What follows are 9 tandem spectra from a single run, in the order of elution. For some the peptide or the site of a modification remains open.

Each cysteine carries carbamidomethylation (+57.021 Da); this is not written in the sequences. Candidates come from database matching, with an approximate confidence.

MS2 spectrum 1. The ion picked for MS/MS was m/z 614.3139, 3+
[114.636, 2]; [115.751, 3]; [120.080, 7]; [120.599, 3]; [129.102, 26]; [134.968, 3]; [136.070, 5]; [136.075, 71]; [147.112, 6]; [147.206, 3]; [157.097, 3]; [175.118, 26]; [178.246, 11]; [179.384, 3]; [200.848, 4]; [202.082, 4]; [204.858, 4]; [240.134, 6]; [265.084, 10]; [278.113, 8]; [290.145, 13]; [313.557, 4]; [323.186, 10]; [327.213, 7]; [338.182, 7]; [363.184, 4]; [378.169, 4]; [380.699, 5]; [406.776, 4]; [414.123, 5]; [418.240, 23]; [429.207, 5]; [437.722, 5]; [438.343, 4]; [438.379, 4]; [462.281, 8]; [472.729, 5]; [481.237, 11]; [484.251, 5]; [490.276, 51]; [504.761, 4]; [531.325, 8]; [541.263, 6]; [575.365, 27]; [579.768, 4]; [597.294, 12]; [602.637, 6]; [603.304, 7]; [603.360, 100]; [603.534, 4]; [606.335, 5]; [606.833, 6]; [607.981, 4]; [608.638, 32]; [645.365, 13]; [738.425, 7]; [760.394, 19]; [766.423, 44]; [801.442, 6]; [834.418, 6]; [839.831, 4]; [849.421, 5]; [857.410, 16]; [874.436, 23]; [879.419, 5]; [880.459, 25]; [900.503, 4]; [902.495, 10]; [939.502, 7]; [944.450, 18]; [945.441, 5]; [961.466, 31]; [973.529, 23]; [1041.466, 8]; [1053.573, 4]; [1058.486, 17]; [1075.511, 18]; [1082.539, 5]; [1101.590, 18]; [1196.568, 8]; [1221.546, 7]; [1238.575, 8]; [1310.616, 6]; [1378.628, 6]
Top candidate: RLGYIYNSNDNLKDR
Estimated probability: 99%
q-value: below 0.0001 | Observed mass: 1839.920 Da | Order not fixed by the main ion series: R1-G3
Interpreted peaks: y1 175.118 | y2 290.145 | y3 418.240 | y4 531.325 | y5 645.365 | y5²⁺ 323.186 | y6 760.394 | y6²⁺ 380.699 | y7 874.436 | y7²⁺ 437.722 | y8 961.466 | y8²⁺ 481.237 | y9 1075.511 | y10 1238.575 | b3 327.213 | b4 490.276 | b5 603.360 | b6 766.423 | b7 880.459 | b8²⁺ 484.251 | b10 1196.568 | b11 1310.616 | y7-NH3 857.410 | y7-NH3²⁺ 429.207 | y8-NH3 944.450 | y8-NH3²⁺ 472.729 | y9-NH3 1058.486 | y10-NH3 1221.546 | a4 462.281 | a5 575.365 | a6 738.425 | precursor-NH3³⁺ 608.638 | int NS 202.082 | int YN 278.113 | imm(Y) 136.075

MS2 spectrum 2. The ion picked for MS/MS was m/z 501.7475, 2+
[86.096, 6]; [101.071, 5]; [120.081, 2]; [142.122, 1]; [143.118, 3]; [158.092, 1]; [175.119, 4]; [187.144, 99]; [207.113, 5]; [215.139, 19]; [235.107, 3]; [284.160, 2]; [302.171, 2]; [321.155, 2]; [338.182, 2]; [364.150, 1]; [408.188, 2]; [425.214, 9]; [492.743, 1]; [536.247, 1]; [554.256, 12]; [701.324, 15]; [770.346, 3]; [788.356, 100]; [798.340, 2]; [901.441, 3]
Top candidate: TLSFESYR
Estimated probability: 99%
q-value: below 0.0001 | Observed mass: 1001.480 Da | Order not fixed by the main ion series: none
Interpreted peaks: y1 175.119 | y2 338.182 | y3 425.214 | y4 554.256 | y5 701.324 | y6 788.356 | y7 901.441 | b2 215.139 | b3 302.171 | y1-NH3 158.092 | y2-NH3 321.155 | y3-NH3 408.188 | y4-H2O 536.247 | y6-H2O 770.346 | b3-H2O 284.160 | a2 187.144 | precursor-H2O²⁺ 492.743 | int SF-CO 207.113 | int SF 235.107 | int SFE 364.150 | imm(L/I) 86.096 | imm(F) 120.081

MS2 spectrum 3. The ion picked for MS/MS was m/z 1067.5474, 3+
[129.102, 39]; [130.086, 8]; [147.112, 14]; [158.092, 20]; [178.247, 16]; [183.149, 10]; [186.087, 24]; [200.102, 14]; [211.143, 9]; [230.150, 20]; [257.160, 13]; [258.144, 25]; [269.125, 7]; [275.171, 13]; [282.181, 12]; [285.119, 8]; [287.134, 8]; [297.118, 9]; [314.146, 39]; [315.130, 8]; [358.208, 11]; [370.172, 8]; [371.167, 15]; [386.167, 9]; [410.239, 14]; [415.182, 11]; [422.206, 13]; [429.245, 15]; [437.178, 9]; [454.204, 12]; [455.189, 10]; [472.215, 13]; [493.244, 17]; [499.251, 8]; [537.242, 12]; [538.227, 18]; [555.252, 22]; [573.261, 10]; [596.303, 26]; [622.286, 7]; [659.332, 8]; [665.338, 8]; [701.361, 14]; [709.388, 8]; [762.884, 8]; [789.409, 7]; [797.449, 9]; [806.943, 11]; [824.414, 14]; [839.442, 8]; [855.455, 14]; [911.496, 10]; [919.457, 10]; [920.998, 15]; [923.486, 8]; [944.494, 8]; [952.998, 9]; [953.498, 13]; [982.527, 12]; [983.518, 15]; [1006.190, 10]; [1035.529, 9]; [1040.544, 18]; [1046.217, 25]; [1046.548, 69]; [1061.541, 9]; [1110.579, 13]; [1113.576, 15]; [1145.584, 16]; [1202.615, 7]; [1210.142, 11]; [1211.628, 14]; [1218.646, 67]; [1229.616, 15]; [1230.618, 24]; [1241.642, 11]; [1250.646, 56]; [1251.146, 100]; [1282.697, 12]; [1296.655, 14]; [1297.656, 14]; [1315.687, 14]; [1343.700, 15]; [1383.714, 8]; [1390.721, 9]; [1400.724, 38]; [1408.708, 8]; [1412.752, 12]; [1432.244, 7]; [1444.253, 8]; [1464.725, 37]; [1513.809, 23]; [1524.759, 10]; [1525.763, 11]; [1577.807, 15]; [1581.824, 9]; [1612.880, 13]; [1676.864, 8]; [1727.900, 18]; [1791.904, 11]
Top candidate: NAQGTTKPIAQADIDVLGGQFRPVTEAM[Oxidation]QK
Estimated probability: 99%
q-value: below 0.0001 | Observed mass: 3199.620 Da | Order not fixed by the main ion series: N1-A2, P8-I9, A12-D13, G18-R22, P23-T25
Interpreted peaks: y1 147.112 | y2 275.171 | y3 422.206 | y4 493.244 | y5 622.286 | y8 919.457 | y13 1464.725 | y14 1577.807 | y14²⁺ 789.409 | y15 1676.864 | y16 1791.904 | y17²⁺ 952.998 | y21²⁺ 1145.584 | y23²⁺ 1250.646 | y27²⁺ 1444.253 | b2 186.087 | b3 314.146 | b4 371.167 | b5 472.215 | b6 573.261 | b7 701.361 | b9 911.496 | b10 982.527 | b11 1110.579 | b13 1296.655 | b15 1524.759 | b15²⁺ 762.884 | y1-H2O 129.102 | y1-NH3 130.086 | y2-H2O 257.160 | y2-NH3 258.144 | y3-CH4SO 358.208 | y4-CH4SO 429.245 | y6-CH4SO 659.332 | y8-CH4SO 855.455 | y12-CH4SO 1343.700 | y13-CH4SO 1400.724 | y14-CH4SO 1513.809 | y15-CH4SO 1612.880 | y16-CH4SO 1727.900 | y17-CH4SO²⁺ 920.998 | y17-NH3²⁺ 944.494 | y21-CH4SO²⁺ 1113.576 | y23-CH4SO²⁺ 1218.646 | y23-H2O²⁺ 1241.642 | b3-NH3 297.118 | b5-H2O 454.204 | b5-NH3 455.189 | b6-H2O 555.252 | a2 158.092 | precursor-CH4SO³⁺ 1046.217 | precursor-H2O³⁺ 1061.541 | int QGT-H2O 269.125 | int PIA 282.181 | int QGT 287.134 | int QAD 315.130 | int AQAD 386.167 | int PIAQ 410.239 | int ADID 415.182 | int PIAQAD 596.303 | y17²⁺+i 953.498 | precursor-CH4SO³⁺+i 1046.548 | y23²⁺+i 1251.146 | b13+i 1297.656 | b15+i 1525.763

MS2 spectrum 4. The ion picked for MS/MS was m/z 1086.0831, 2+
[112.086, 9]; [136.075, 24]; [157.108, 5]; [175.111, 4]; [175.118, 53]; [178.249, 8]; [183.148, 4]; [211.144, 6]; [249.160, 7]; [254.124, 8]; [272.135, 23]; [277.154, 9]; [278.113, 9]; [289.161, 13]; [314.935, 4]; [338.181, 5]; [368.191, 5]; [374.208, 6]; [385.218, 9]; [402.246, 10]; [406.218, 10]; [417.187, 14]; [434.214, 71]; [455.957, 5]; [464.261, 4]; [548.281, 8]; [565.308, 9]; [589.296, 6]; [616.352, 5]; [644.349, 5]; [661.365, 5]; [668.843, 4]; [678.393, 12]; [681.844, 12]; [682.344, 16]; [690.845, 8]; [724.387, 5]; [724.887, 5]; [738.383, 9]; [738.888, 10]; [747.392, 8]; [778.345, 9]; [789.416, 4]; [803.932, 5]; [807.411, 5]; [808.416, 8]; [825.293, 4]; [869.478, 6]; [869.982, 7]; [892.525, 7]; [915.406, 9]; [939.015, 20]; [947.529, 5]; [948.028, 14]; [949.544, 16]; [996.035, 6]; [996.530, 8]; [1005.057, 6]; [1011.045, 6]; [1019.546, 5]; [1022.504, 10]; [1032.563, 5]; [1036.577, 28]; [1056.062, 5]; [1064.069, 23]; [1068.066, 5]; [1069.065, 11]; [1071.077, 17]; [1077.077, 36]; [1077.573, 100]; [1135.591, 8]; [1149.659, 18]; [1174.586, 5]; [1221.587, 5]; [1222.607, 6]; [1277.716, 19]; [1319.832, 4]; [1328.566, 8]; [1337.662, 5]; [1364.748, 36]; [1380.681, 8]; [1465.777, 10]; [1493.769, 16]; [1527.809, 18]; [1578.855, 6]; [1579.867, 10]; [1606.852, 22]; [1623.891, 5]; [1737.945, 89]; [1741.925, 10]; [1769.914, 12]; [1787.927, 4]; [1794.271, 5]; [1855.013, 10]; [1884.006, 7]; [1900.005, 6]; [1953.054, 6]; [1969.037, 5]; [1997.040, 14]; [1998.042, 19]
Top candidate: YNRPLYSQLSGTILYINR
Estimated probability: 99%
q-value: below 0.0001 | Observed mass: 2170.152 Da | Order not fixed by the main ion series: Y1-N2, P4-L5
Interpreted peaks: y1 175.118 | y2 289.161 | y3 402.246 | y4 565.308 | y5 678.393 | y7 892.525 | y8 949.544 | y9 1036.577 | y10 1149.659 | y11 1277.716 | y12 1364.748 | y13 1527.809 | y15 1737.945 | y15²⁺ 869.478 | y16²⁺ 947.529 | b2 278.113 | b3 434.214 | b5 644.349 | b6 807.411 | b8 1022.504 | b9 1135.591 | b10 1222.607 | b12 1380.681 | b12²⁺ 690.845 | b13 1493.769 | b13²⁺ 747.392 | b14 1606.852 | b14²⁺ 803.932 | b15 1769.914 | b17 1997.040 | y1-H2O 157.108 | y2-NH3 272.135 | y3-NH3 385.218 | y4-NH3 548.281 | y5-NH3 661.365 | y9-NH3 1019.546 | y16-NH3²⁺ 939.015 | y17-NH3²⁺ 996.035 | b3-NH3 417.187 | b12-H2O²⁺ 681.844 | b13-H2O²⁺ 738.383 | a3 406.218 | a5 616.352 | a13 1465.777 | a14 1578.855 | a15 1741.925 | a17 1969.037 | precursor-H2O²⁺ 1077.077 | precursor-NH3²⁺ 1077.573 | int PL-CO 183.148 | int PL 211.144 | int LY-CO 249.160 | int LY 277.154 | int PLY 374.208 | int PLYSQ 589.296 | imm(R-NH3) 112.086 | imm(Y) 136.075 | b12-H2O²⁺+i 682.344 | b13-H2O²⁺+i 738.888 | y15²⁺+i 869.982 | y17-NH3²⁺+i 996.530 | a14+i 1579.867 | b17+i 1998.042

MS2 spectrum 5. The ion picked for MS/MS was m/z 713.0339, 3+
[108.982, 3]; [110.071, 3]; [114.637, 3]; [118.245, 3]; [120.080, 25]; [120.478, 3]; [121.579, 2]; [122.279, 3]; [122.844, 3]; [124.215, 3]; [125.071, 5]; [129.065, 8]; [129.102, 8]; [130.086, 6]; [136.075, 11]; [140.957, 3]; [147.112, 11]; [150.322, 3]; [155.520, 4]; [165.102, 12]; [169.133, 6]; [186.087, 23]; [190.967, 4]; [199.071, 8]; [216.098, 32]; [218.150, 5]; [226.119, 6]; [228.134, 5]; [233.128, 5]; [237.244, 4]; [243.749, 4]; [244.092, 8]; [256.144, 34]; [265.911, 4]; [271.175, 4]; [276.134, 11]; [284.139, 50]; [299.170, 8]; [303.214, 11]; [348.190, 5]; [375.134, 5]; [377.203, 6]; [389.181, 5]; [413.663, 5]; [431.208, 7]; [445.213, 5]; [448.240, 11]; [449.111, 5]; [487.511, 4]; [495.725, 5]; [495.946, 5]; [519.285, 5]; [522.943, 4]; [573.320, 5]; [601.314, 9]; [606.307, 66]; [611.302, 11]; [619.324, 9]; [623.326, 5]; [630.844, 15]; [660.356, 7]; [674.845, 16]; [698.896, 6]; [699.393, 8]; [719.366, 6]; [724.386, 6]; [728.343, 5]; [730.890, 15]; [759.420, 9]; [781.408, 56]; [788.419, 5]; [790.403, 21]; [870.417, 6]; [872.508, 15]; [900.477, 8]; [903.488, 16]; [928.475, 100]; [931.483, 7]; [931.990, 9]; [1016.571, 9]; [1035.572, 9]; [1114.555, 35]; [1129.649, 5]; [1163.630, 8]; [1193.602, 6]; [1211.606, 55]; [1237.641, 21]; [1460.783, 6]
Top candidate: FQSSLNPSM[Oxidation]LLLAAETDKR
Estimated probability: 90%
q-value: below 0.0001 | Observed mass: 2136.080 Da | Order not fixed by the main ion series: F1-Q2, S3-N6, P7-M9, A14-E15, T16-D17, K18-R19
Interpreted peaks: y2 303.214 | y4 519.285 | y6 719.366 | y7 790.403 | y8 903.488 | y9 1016.571 | y10 1129.649 | y13 1460.783 | y13²⁺ 730.890 | y17²⁺ 931.483 | b2 276.134 | y13-CH4SO²⁺ 698.896 | imm(F) 120.080 | y13-CH4SO²⁺+i 699.393 | y17²⁺+i 931.990
Likely interfering peptide: YPQYLVDIDVAK/2 at m/z 712.37, with y1 147.112 | y2 218.150 | b3 389.181 | y6 660.356 | y7 759.420 | y8 872.508 | y9 1035.572 | y10 1163.630

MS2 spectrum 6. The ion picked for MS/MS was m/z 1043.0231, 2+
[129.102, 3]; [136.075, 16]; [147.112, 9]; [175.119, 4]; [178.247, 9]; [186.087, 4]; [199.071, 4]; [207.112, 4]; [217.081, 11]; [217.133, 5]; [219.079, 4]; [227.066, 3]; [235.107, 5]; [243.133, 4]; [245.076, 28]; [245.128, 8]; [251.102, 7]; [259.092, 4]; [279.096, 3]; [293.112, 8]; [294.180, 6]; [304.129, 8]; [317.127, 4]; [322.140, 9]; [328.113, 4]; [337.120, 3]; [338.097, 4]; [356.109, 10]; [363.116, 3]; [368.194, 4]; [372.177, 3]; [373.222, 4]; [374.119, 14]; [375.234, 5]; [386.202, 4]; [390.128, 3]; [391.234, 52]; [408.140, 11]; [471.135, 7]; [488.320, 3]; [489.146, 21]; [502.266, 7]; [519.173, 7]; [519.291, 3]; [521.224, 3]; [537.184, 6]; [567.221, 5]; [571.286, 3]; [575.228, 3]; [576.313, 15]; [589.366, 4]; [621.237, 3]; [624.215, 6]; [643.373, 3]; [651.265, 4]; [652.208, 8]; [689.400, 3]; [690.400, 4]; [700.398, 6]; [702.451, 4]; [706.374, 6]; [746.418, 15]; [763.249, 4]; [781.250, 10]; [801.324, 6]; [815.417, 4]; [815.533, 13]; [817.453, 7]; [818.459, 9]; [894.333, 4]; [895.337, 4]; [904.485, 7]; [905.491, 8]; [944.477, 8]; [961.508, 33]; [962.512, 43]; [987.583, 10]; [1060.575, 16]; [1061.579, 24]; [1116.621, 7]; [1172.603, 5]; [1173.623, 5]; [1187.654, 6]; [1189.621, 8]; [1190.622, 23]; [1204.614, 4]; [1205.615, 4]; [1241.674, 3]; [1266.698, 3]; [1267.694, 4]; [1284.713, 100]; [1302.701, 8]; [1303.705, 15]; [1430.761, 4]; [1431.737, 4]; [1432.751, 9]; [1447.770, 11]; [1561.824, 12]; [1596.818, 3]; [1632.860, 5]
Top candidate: AYSMANYPAEGDIITLTVR
Estimated probability: 99%
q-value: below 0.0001 | Species: Prevotella intermedia | Observed mass: 2084.032 Da | Order not fixed by the main ion series: A1-Y2, G11-D12, T17-V18
Interpreted peaks: y1 175.119 | y3 375.234 | y4 488.320 | y5 589.366 | y6 702.451 | y7 815.533 | y9 987.583 | y10 1116.621 | y11 1187.654 | y12 1284.713 | y13 1447.770 | y14 1561.824 | y15 1632.860 | b2 235.107 | b3 322.140 | b7 801.324 | y12-H2O 1266.698 | y12-NH3 1267.694 | y13-NH3 1430.761 | b3-H2O 304.129 | b6-NH3 621.237 | a2 207.112 | int MAN 317.127 | imm(Y) 136.075
Likely interfering peptide: DEEDYELEVGSAGLGQPFK/2 at m/z 1041.98, with y1 147.112 | b2 245.076 | y2 294.180 | b3 374.119 | y3 391.234 | b4 489.146 | y4 519.291 | y5 576.313 | b5 652.208 | y6 689.400 | y7 746.418 | b6 781.250 | y8 817.453 | b7 894.333 | y9 904.485 | y10 961.508 | y11 1060.575 | y12 1189.621 | y13 1302.701 | y14 1431.737

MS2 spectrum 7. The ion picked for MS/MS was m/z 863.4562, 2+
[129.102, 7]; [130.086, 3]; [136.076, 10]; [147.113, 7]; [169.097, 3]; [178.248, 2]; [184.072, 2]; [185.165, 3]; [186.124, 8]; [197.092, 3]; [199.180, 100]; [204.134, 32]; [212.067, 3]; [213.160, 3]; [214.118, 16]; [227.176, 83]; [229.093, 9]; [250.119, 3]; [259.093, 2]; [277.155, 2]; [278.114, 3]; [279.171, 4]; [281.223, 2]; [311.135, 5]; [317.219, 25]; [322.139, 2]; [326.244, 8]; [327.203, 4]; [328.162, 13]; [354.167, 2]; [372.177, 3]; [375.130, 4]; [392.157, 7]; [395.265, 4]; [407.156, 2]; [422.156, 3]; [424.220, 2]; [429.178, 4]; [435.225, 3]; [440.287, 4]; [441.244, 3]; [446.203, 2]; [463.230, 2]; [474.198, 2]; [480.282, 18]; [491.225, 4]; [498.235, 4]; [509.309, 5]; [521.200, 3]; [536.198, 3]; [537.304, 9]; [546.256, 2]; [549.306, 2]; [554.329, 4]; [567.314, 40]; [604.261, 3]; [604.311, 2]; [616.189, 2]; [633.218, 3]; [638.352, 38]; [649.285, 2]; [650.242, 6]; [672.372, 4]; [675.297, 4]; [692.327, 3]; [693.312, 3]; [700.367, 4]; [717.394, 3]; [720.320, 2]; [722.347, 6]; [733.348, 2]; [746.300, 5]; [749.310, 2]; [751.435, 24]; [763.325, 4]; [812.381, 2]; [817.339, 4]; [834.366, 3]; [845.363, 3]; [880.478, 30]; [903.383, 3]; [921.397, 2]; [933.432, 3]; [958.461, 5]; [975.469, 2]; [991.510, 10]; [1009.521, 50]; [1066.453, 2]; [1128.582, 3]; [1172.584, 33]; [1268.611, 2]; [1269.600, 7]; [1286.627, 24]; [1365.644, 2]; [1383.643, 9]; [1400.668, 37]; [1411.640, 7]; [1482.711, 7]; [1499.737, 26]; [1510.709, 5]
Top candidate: LIVNNYEELASYLGK
Estimated probability: 99%
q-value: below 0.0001 | Observed mass: 1724.898 Da | Order not fixed by the main ion series: none
Interpreted peaks: y1 147.113 | y2 204.134 | y3 317.219 | y4 480.282 | y5 567.314 | y6 638.352 | y7 751.435 | y8 880.478 | y9 1009.521 | y10 1172.584 | y11 1286.627 | y12 1400.668 | y13 1499.737 | b2 227.176 | b3 326.244 | b4 440.287 | b5 554.329 | b6 717.394 | b8 975.469 | y1-H2O 129.102 | y1-NH3 130.086 | y2-H2O 186.124 | y5-H2O 549.306 | y9-H2O 991.510 | y11-H2O 1268.611 | y11-NH3 1269.600 | y12-NH3 1383.643 | y12-NH3²⁺ 692.327 | y13-NH3 1482.711 | b5-NH3 537.304 | b6-NH3 700.367 | b8-NH3 958.461 | a2 199.180 | int IV-CO 185.165 | int IV 213.160 | int VN 214.118 | int NN 229.093 | int NY-CO 250.119 | int EE 259.093 | int YL 277.155 | int NY 278.114 | int ASY 322.139 | int IVN 327.203 | int VNN 328.162 | int EEL-H2O 354.167 | int EEL 372.177 | int NNY 392.157 | int NYE 407.156 | int YEE 422.156 | int LASY 435.225 | int IVNN 441.244 | int VNNY 491.225 | int NNYE 521.200 | int NYEE 536.198 | imm(Y) 136.076

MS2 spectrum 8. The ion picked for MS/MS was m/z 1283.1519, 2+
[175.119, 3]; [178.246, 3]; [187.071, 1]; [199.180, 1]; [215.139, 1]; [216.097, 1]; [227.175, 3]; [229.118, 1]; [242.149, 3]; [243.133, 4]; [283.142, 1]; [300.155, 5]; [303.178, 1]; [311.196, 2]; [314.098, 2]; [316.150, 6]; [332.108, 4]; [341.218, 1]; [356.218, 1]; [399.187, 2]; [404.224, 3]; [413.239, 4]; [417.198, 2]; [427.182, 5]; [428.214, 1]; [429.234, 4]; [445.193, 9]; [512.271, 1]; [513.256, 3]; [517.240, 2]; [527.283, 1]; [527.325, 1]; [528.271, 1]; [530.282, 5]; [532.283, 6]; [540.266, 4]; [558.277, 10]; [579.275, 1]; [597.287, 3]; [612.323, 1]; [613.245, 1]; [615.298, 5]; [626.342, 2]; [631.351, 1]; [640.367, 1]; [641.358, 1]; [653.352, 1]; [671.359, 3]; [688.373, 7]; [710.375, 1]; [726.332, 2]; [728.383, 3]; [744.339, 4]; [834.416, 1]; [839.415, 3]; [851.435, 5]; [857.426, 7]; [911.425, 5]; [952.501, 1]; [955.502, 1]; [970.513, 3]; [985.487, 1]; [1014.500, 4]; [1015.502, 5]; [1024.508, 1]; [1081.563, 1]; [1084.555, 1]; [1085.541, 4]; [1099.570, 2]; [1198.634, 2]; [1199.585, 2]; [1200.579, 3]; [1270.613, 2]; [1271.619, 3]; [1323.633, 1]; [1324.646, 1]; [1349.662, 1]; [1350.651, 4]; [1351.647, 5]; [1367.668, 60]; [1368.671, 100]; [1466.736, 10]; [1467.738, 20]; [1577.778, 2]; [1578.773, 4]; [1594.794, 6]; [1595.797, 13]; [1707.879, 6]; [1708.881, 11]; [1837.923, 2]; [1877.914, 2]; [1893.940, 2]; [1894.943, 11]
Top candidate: IESDLLGELQVPANAYYGVQTQR via the M+1 peak
Estimated probability: 90%
Observed mass: 2564.289 Da (M+1 peak) | Order not fixed by the main ion series: I1-E2, S3-D4
Interpreted peaks: y1 175.119 | y2 303.178 | y3 404.224 | y4 532.283 | y5 631.351 | y6 688.373 | y7 851.435 | y8 1014.500 | y9 1085.541 | y10 1199.585 | y11 1270.613 | y12 1367.668 | y13 1466.736 | y14 1594.794 | y15 1707.879 | y17 1893.940 | b2 243.133 | b4 445.193 | b5 558.277 | b6 671.359 | b7 728.383 | b8 857.426 | b9 970.513 | y7-NH3 834.416 | y12-H2O 1349.662 | y12-NH3 1350.651 | y14-NH3 1577.778 | b4-H2O 427.182 | b5-H2O 540.266 | b6-H2O 653.352 | b7-H2O 710.375 | b8-H2O 839.415 | b9-H2O 952.501 | a2 215.139 | a4 417.198 | a5 530.282 | int PAN 283.142 | int LGE 300.155 | int ESD-H2O 314.098 | int SDL 316.150 | int ESD 332.108 | int LQV 341.218 | int LLGE 413.239 | int GELQ 428.214 | int SDLL 429.234 | int PANAY 517.240 | y8+i 1015.502 | y10+i 1200.579 | y11+i 1271.619 | y12-NH3+i 1351.647 | y12+i 1368.671 | y13+i 1467.738 | y14-NH3+i 1578.773 | y14+i 1595.797 | y15+i 1708.881 | y17+i 1894.943

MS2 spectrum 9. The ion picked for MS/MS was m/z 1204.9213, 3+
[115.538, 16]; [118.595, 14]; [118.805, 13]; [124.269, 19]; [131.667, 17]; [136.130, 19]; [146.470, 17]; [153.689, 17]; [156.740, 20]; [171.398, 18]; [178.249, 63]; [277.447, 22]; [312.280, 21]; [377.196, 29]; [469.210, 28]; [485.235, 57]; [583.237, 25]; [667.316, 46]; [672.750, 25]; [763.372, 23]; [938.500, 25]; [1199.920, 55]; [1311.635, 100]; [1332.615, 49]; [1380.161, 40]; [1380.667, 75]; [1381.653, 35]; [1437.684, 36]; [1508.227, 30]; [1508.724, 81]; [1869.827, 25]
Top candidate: DIANAIAANHPEAYLMMLLIDERPEEVTDMAR
Estimated probability: 60%
Observed mass: 3611.742 Da
Interpreted peaks: y3 377.196 | y11 1332.615 | y22²⁺ 1311.635 | y23²⁺ 1380.161 | y26²⁺ 1508.227 | b5 485.235 | y23²⁺+i 1380.667 | y26²⁺+i 1508.724

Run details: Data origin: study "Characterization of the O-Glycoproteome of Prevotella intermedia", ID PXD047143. The sample originates from Prevotella intermedia ATCC 25611 = DSM 20706. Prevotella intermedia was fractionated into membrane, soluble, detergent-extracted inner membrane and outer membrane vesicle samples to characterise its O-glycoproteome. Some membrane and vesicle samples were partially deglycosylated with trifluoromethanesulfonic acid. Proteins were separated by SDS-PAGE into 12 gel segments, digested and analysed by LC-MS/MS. Experimental condition: strain: ATCC 25611. Digestion protease: trypsin. Measurements were performed with Orbitrap Fusion Lumos as the instrument.